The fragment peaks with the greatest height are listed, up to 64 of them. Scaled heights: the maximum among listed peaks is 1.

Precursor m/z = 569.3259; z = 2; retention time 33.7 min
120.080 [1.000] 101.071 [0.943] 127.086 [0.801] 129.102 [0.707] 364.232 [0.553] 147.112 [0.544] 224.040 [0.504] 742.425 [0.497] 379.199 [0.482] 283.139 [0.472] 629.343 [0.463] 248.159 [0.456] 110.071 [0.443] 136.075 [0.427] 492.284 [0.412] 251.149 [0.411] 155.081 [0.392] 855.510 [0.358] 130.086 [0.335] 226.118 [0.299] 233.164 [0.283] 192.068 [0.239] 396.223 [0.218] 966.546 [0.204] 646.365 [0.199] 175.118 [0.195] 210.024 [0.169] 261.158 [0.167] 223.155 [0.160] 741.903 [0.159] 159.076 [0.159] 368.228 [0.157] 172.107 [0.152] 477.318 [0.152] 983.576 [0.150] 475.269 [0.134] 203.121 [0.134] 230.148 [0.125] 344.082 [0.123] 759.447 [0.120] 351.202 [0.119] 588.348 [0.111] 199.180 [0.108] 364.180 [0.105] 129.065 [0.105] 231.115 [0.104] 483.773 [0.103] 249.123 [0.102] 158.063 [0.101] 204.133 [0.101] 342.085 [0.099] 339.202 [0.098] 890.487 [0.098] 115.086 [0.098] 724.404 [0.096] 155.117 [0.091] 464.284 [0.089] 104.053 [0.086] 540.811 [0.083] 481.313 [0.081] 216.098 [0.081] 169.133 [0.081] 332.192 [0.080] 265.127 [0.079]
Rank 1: GPQLLHIMTK
Conf.: 99%
Modified residues: none; Molecular formula: C51H88N14O13S; Theoretical neutral mass: 1136.6376 Da; Precursor error: -0.3 ppm; Explained intensity: 65%; Backbone bonds with an ion: 9 of 9; Neutral mass: 1136.637 Da; Order taken from the database: none
Ions assigned:
imm(Q)	101.071
imm(M)	104.053
imm(H)	110.071
a2	127.086
y1-H2O	129.102
y1-NH3	130.086
y1	147.112
b2	155.081
internal LH-CO	223.155
internal PQ	226.118
y2-H2O	230.148
y2	248.159
internal LH	251.149
b3-H2O	265.127
b3	283.139
internal PQL	339.202
internal LLH	364.232
a4	368.228
y3	379.199
b4	396.223
internal LLHI	477.318
y8-NH3²⁺	483.773
y4	492.284
y9²⁺	540.811
y5	629.343
b6	646.365
y6	742.425
b7	759.447
y7	855.510
b8	890.487
y8-NH3	966.546

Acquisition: The peptides result from digestion with trypsin. Run on Q Exactive HF.